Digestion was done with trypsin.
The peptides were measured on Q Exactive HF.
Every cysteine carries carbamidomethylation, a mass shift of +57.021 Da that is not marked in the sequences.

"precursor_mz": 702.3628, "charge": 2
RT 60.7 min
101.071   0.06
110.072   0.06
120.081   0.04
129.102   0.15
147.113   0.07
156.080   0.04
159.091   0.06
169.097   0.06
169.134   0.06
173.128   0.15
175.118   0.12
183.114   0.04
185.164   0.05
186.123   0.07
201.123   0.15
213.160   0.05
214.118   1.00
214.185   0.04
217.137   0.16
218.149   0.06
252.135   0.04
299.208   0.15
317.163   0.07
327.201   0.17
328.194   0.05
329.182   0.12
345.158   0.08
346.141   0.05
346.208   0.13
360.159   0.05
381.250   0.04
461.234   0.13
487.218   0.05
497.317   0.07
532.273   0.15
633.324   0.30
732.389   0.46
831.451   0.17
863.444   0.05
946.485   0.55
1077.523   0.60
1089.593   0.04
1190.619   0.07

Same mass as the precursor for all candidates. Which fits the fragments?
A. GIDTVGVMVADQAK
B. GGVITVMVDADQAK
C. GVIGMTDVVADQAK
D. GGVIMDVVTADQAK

(D)
b and y ions matched in the spectrum: 5 for A, 9 for B, 8 for C and 13 for D.

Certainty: 99%
Ion assignments:
* 101.071 = Q immonium
* 129.102 = y1-H2O
* 147.113 = y1
* 185.164 = int VI-CO
* 186.123 = a3
* 201.123 = y2-NH3
* 213.160 = int VI
* 214.118 = b3
* 218.149 = y2
* 299.208 = a4
* 327.201 = b4
* 329.182 = y3-NH3
* 346.141 = int MDV
* 346.208 = y3
* 360.159 = int IMD
* 461.234 = y4
* 532.273 = y5
* 633.324 = y6
* 732.389 = y7
* 831.451 = y8
* 946.485 = y9
* 1077.523 = y10
* 1190.619 = y11